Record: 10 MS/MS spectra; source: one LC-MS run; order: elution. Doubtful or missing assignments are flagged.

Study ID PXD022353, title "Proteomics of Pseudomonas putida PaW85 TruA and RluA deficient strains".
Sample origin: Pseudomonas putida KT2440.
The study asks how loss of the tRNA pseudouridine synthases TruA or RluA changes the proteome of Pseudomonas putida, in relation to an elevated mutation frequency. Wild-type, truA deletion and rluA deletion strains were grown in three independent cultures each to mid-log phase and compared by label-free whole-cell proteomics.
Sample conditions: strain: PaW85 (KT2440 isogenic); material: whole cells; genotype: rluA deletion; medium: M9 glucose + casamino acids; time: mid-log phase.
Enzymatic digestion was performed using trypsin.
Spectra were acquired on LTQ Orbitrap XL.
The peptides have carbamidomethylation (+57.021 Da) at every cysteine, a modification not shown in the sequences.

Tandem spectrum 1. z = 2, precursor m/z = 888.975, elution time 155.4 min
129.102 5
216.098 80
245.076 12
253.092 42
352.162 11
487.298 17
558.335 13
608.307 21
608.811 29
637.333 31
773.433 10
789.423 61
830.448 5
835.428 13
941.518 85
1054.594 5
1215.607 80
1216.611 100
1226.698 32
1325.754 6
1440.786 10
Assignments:
- 773.433: y6
- 941.518: y8
- 1054.594: y9
- 1226.698: y11
- 1325.754: y12
- 1440.786: y13
- 789.423: y14^2
- 835.428: b8
- 129.102: y1-H2O
- 352.162: int(HDV)
Likeliest peptide: TPHDVTALPAWQALQK picked at isotope +1
Confidence: probable, 90%
Share of listed intensity explained: 36%
Source protein: Glucose-6-phosphate isomerase 2 (pgi2, Q88DW7)
Position in protein: 6-21
Order not shown by the fragments: T1-P2, T6-A7, P9-A10, W11-K16

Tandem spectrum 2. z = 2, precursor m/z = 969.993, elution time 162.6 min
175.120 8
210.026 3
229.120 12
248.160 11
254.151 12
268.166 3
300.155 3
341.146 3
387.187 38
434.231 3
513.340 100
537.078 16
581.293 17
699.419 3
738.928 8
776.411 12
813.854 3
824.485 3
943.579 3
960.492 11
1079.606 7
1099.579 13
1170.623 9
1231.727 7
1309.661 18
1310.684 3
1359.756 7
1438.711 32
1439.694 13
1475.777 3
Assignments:
- 248.160: y2
- 581.293: y5
- 1079.606: y10
- 1309.661: y12
- 1438.711: y13
- 387.187: b4
- 254.151: b3-H2O
- 960.492: prec-H2O^2
- 229.120: int(ID)
Likeliest peptide: ASIDIEDDGSIKIFGETK picked at isotope +1
Confidence: probable, 90%
Share of listed intensity explained: 41%
Source protein: Polyribonucleotide nucleotidyltransferase (pnp, Q88DW0)
Position in protein: 586-603
Order not shown by the fragments: A1-D4, G9-I13, F14-E16, T17-K18

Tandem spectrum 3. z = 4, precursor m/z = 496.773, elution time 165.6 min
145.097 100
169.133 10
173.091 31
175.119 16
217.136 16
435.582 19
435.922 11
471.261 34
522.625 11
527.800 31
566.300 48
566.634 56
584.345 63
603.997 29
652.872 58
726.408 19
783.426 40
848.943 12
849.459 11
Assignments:
- 175.119: y1
- 471.261: y8^2
- 527.800: y9^2
- 584.345: y10^2
- 652.872: y11^2
- 435.582: y11^3
- 726.408: y12^2
- 783.426: y13^2
- 522.625: y13^3
- 848.943: y14^2
- 566.300: y14^3
- 603.997: y15^3
- 173.091: b2
- 145.097: a2
- 566.634: y14^3 isotope
Likeliest peptide: TAIMNFHLLPGDRLVER picked at isotope +2
Confidence: confident, 99%
Share of listed intensity explained: 92%
Source protein: Transcriptional regulator, GntR family (PP_3649, Q88GR9)
Position in protein: 29-45
Order not shown by the fragments: T1-A2, P10-E16

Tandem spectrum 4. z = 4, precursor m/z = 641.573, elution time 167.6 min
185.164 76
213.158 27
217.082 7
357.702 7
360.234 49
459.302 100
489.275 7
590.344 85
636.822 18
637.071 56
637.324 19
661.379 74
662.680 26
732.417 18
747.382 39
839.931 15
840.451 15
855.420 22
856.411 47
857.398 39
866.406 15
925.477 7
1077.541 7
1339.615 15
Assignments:
- 360.234: y3
- 459.302: y4
- 590.344: y5
- 661.379: y6
- 732.417: y7
- 1077.541: y10
- 839.931: y16^2
- 662.680: y19^3
- 217.082: b2
- 866.406: b16^2
- 1339.615: b13-H2O
- 857.398: b16-H2O^2
- 636.822: prec-H2O^4
- 637.071: prec-NH3^4
- 637.324: prec-NH3^4 isotope
Likeliest peptide: ESFNVHGISTGEVKMDVAAMVGRK picked at isotope +1
Confidence: likely, 80%
Alternatives: ESFN(+0.98)VHGISTGEVKMDVAAMVGRK - unlikely, 10%
Either deamidation, or the instrument picked a heavier isotope.

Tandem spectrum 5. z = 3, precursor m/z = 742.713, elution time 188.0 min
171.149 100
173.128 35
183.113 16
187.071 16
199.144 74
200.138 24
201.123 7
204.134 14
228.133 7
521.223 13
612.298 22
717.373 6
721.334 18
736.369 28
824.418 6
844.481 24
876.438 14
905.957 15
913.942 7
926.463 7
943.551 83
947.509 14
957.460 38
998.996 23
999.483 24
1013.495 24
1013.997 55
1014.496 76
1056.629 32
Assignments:
- 204.134: y2
- 521.223: y5
- 721.334: y7
- 947.509: y9
- 913.942: y17^2
- 957.460: y18^2
- 1013.997: y19^2
- 199.144: b2
- 171.149: a2
- 736.369: prec-H2O^3
- 173.128: int(LS-CO)
- 183.113: int(LS-H2O)
- 187.071: int(EG)
- 201.123: int(LS)
- 1014.496: y19^2 isotope
Likeliest peptide: VVLSAEQEGDHILLSISDDGK picked at isotope +1
Confidence: probable, 90%
Share of listed intensity explained: 62%
Source protein: Chemotaxis protein CheA (cheA, Q88EW4)
Position in protein: 499-519
Order not shown by the fragments: A5-I12, S15-I16, S17-D19, G20-K21

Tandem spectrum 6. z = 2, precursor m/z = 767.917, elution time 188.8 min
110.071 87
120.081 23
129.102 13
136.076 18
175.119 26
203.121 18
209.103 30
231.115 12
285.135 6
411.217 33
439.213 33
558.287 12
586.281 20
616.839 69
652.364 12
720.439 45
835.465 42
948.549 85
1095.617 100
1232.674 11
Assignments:
- 175.119: y1
- 720.439: y6
- 835.465: y7
- 948.549: y8
- 1095.617: y9
- 1232.674: y10
- 616.839: y10^2
- 652.364: y11^2
- 231.115: b2
- 439.213: b4
- 586.281: b5
- 203.121: a2
- 411.217: a4
- 558.287: a5
- 209.103: int(AH)
- 285.135: int(HF)
- 110.071: Imm-H
- 120.081: Imm-F
- 136.076: Imm-Y
Likeliest peptide: VMAHFLDGLVIYR picked at isotope +1
Confidence: confident, 99%
Share of listed intensity explained: 98%
Source protein: DUF1456 family protein (PP_1190, Q88NL7)
Position in protein: 56-68
Order not shown by the fragments: V1-M2, G8-Y12

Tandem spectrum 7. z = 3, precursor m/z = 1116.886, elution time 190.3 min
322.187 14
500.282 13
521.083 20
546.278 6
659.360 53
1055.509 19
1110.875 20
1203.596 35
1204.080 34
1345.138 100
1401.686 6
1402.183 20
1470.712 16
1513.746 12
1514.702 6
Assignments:
- 500.282: y4
- 1203.596: y20^2
- 1345.138: y23^2
- 1401.686: y24^2
- 1513.746: y26^2
- 322.187: b3
- 546.278: b5
- 659.360: b6
- 1110.875: prec-NH3^3
- 1402.183: y24^2 isotope
Likeliest peptide: AIHSHLPADGRPFWVSFTLQDEEVDEVPR picked at isotope +1
Confidence: possible, 60%

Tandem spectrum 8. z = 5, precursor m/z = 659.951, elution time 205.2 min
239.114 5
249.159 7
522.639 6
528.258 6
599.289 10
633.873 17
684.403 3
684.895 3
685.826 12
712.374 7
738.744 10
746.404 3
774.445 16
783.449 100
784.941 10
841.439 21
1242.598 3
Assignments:
- 633.873: y10^2
- 684.403: y11^2
- 783.449: y13^2
- 522.639: y13^3
- 1242.598: b10
- 685.826: b11^2
- 774.445: y13-H2O^2
- 249.159: a2
Likeliest peptide: YLQLCAEHNIQVCVPTTPAQIYHLLRR picked at isotope +2
Confidence: possible, 60%

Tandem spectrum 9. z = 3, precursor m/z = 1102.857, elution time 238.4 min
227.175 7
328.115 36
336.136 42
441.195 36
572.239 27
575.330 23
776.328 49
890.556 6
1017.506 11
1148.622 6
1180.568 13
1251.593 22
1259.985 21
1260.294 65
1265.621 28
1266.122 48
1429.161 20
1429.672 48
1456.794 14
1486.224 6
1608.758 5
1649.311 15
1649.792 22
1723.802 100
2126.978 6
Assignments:
- 336.136: y2
- 776.328: y6
- 1017.506: y8
- 1180.568: y9
- 1251.593: y10
- 227.175: b2
- 1148.622: b10
- 1608.758: b14
- 1723.802: b15
- 1265.621: b22^2
- 1429.161: b25^2
- 328.115: int(DDP)
- 441.195: int(IPDD)
- 572.239: int(PDDLM)
- 1266.122: b22^2 isotope
- 1429.672: b25^2 isotope
Likeliest peptide: ILLLNSHVEETDEDDPYAAYKIPDDLMW picked at isotope +1
Confidence: probable, 90%
Share of listed intensity explained: 74%
Source protein: Nucleoprotein/polynucleotide-associated enzyme (PP_1658, Q88MB6)
Position in protein: 152-179
Order not shown by the fragments: L3-E10, T11-D14, P16-A18, K21-I22, P23-D25, M27-W28

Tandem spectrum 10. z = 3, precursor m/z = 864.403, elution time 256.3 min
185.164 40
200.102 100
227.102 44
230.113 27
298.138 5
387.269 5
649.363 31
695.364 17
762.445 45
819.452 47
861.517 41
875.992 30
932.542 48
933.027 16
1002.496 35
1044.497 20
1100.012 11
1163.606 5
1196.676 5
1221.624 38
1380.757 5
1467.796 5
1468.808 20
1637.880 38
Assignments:
- 387.269: y3
- 649.363: y5
- 762.445: y6
- 861.517: y7
- 932.542: y8
- 1163.606: y10
- 695.364: y12^2
- 298.138: int(PEA)
Likeliest peptide: FSVAM(+15.99)NDDFGTPEACAVLFDLVR picked at isotope +1
Confidence: probable, 90%
Share of listed intensity explained: 29%
Source protein: Cysteine--tRNA ligase (cysS, Q88IU4)
Position in protein: 341-363
Order not shown by the fragments: F1-T11, P12-E13, A14-C15, F19-D20, L21-R23